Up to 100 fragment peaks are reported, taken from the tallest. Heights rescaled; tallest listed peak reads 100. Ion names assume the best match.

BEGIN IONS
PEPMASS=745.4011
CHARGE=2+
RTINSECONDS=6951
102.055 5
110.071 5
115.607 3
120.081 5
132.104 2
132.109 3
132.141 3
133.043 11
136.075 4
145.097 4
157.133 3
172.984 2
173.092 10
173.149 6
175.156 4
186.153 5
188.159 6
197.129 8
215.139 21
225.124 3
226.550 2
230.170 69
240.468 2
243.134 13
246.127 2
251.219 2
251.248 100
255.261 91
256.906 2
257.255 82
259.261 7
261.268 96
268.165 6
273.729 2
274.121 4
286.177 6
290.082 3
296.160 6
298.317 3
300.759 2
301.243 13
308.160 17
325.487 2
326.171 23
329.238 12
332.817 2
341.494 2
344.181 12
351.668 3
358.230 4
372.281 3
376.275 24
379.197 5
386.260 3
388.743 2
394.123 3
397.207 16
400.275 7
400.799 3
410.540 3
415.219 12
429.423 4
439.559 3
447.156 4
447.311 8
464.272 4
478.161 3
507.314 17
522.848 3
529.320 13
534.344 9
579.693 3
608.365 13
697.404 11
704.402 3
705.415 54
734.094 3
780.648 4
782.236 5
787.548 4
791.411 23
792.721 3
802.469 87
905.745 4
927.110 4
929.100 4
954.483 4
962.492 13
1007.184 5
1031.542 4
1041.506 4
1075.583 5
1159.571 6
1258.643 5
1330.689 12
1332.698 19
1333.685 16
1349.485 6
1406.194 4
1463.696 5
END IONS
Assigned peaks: 376.275 y1 +K(tmt); 507.314 y2 +M; 608.365 y3 +T; 705.415 y4 +P; 802.469 y5 +P; 962.492 y6 +C(cam); 1075.583 y7 +L; 243.134 b2 +EI; 344.181 b3 +T; 415.219 b4 +A; 225.124 b2-H2O; 326.171 b3-H2O; 397.207 b4-H2O; 102.055 a1; 215.139 a2; 268.165 internal ITA-H2O; 286.177 internal ITA; 296.160 internal PPT; 133.043 immonium C(cam); 230.170 intact tag
Rank 1: EITALC(cam)PPTMK(tmt)
Est. probability: 99%
Error: -0.4 ppm
Explained intensity: 35%
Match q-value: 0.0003
Source protein: Actin beta/gamma 1 (MGAL_10B046341, A0A8B6ERS1)
Residues whose order the peaks leave open: E1-I2

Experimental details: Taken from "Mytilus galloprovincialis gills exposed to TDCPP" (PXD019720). Material from Mytilus galloprovincialis was analysed. Experimental condition: run type: fraction series; material: gills; mixed conditions: control, solvent control (acetone) and TDCPP 10 µg/L at 7 and 28 days; extract: high pH reversed-phase peptide fraction; fraction: fraction 4. Protein digestion was performed with trypsin. Spectrometer: LTQ Orbitrap Elite.